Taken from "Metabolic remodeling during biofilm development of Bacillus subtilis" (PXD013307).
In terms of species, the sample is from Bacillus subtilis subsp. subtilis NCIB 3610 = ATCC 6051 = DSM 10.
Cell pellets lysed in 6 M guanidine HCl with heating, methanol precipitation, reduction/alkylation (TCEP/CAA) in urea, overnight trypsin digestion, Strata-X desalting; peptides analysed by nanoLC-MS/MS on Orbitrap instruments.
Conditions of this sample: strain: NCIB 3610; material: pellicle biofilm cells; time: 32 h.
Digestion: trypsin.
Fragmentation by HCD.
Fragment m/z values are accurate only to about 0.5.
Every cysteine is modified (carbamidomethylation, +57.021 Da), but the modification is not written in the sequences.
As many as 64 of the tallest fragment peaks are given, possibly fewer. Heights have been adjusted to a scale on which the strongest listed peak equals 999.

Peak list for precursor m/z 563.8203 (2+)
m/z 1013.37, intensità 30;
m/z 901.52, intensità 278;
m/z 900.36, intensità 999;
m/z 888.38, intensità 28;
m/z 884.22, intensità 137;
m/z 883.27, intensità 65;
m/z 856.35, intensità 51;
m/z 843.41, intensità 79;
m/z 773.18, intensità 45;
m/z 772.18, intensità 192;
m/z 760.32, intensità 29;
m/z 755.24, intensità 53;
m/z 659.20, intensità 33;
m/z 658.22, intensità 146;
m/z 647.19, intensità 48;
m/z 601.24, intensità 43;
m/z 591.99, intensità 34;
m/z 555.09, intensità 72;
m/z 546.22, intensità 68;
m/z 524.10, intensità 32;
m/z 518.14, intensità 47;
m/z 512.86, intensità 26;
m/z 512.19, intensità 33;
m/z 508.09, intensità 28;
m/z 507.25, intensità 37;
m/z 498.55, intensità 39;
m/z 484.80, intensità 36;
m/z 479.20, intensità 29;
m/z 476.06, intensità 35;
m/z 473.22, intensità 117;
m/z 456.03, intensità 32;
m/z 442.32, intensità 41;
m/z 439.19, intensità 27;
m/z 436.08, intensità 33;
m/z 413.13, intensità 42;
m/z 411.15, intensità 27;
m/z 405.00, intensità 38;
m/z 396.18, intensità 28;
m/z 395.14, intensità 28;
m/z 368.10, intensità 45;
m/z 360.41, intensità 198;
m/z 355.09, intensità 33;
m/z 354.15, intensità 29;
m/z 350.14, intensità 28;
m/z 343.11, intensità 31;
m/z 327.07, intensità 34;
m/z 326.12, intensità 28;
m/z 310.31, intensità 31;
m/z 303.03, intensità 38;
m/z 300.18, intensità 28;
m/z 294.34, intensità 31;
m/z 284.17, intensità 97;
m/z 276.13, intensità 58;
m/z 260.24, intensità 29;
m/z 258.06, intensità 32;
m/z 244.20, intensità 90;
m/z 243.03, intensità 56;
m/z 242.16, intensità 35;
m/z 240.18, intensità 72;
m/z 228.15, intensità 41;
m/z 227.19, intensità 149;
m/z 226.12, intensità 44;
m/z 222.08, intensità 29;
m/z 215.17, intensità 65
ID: LIGANGQIGQR (confident, 99%)
Mods: none | Calculated monoisotopic mass: 1125.6255 Da | Precursor error: +0.5 ppm | Explained intensity: 55% | Backbone bonds with an ion: 8 of 10 | Protein match: Uncharacterized sugar epimerase YhfK (yhfK, O07609) | Location: 5-15 | Species: Bacillus subtilis | Measured neutral mass: 1125.626 Da | Order not fixed by the main ion series: Q10-R11
Marked peaks:
- 227.19: b2
- 284.17: b3
- 303.03: y2
- 343.11: y3-NH3
- 355.09: b4
- 360.41: y3
- 473.22: y4
- 601.24: y5
- 658.22: y6
- 659.20: y6 13C
- 772.18: y7
- 773.18: y7 13C
- 843.41: y8
- 900.36: y9
- 901.52: y9 13C